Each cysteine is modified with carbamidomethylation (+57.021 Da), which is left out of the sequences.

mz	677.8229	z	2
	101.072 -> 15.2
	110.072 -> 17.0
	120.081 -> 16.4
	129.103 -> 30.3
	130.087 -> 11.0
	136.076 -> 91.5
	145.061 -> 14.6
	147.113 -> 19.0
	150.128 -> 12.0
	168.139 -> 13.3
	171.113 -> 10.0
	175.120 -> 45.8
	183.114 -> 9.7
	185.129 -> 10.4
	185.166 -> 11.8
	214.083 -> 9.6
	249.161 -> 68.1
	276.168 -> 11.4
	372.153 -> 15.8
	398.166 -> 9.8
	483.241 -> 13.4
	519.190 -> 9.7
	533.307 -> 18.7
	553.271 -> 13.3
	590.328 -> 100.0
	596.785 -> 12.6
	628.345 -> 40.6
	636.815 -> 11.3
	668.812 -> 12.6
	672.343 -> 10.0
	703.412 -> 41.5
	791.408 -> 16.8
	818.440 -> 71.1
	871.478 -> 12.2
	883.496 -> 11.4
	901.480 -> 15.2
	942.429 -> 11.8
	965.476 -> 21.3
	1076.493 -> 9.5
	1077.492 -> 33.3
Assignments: 175.12 (y1 +R), 276.17 (y2 +T), 533.31 (y5 +GSL), 590.33 (y6 +G), 703.41 (y7 +L), 818.44 (y8 +N[+0.9840]), 965.48 (y9 +M[+15.9949]), 483.24 (y9++), 145.06 (b2 +SG), 901.48 (y9-CH4SO), 553.27 (y11-H2O++), 596.79 (y12-H2O++), 214.08 (b3-H2O), 372.15 (b5-H2O), 519.19 (b6-H2O), 668.81 (precursor-H2O++), 171.11 (int(LG))
Candidates:
- SGSGTM[+15.9949]N[+0.9840]LGGSLTR [99%]
Modifications: oxidation on M6 and deamidation on N7; Molecular formula: C52H91N17O23S; Mass error: +8.7 ppm; Intensity explained: 47%; Bonds covered: 8 of 13; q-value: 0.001; Species: Homo sapiens; Neutral mass: 1353.631 Da; Order not shown by the fragments: S1-G2, S3-T5, G10-L12

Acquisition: Species: Homo sapiens. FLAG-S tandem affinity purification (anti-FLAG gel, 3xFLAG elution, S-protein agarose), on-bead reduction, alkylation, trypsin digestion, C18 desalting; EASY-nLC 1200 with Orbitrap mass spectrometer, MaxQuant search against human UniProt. Sample conditions: strain: SK-MEL-103; material: cells; treatment: bait: FLAG-S-NRAS Q61R; extract: tandem affinity purification (anti-FLAG then S-protein). Proteolysis: trypsin. Which instrument and fragmentation? Q Exactive and HCD.